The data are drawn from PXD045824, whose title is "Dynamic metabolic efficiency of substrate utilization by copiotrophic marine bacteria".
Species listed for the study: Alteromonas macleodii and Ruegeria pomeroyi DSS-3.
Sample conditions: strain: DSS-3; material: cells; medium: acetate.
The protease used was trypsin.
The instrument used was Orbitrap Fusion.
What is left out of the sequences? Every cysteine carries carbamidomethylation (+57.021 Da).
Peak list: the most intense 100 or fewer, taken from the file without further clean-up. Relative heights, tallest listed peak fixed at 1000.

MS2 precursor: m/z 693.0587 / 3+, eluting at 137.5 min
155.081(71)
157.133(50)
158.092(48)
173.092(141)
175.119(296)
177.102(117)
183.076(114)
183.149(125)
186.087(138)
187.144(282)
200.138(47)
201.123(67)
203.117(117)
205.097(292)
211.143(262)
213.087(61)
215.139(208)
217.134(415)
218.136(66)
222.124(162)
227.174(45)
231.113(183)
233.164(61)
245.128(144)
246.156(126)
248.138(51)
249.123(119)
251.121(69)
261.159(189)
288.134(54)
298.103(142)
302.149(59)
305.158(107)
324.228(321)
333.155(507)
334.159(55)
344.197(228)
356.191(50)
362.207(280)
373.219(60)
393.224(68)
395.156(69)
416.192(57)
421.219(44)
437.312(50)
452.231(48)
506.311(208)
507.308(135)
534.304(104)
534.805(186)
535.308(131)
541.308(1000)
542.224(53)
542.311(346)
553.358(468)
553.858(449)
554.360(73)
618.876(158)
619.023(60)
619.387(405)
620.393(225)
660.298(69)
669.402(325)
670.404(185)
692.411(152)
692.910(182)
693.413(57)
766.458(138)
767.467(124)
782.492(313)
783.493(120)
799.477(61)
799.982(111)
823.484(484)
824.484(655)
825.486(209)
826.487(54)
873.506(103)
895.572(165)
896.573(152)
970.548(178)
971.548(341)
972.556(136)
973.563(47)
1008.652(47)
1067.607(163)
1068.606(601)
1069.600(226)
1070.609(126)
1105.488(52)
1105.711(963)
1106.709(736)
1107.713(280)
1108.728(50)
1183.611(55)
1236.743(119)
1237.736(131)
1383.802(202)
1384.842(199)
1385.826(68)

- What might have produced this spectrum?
  FGQFTIFMPLLLKPAPTR
How sure: secure, 99%
Competing matches: n/a

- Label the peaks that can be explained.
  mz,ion
158.092,y(1)-NH3
175.119,y(1)
177.102,a(2)
205.097,b(2)
305.158,a(3)
324.228,int(PLL)
333.155,b(3)
334.159,b(3) M+1
344.197,int(FTI-H2O)
356.191,y(3)-NH3
362.207,int(FTI)
373.219,y(3)
437.312,int(PLLL)
541.308,y(5)
542.311,y(5) M+1
553.358,y(10)++
553.858,y(10)++ M+1
554.360,y(10)++ M+2
618.876,y(11)++
669.402,y(6)
670.404,y(6) M+1
782.492,y(7)
783.493,y(7) M+1
799.477,y(14)++
799.982,y(14)++ M+1
895.572,y(8)
896.573,y(8) M+1
1008.652,y(9)
1105.711,y(10)
1106.709,y(10) M+1
1107.713,y(10) M+2
1236.743,y(11)
1237.736,y(11) M+1
1383.802,y(12)
Probable co-eluting peptide: EADPFGFILFAR/2 at m/z 691.86, with y(2) 246.156, y(3) 393.224, y(4) 506.311, y(5) 619.387, y(6) 766.458, y(7) 823.484, y(8) 970.548, y(9) 1067.607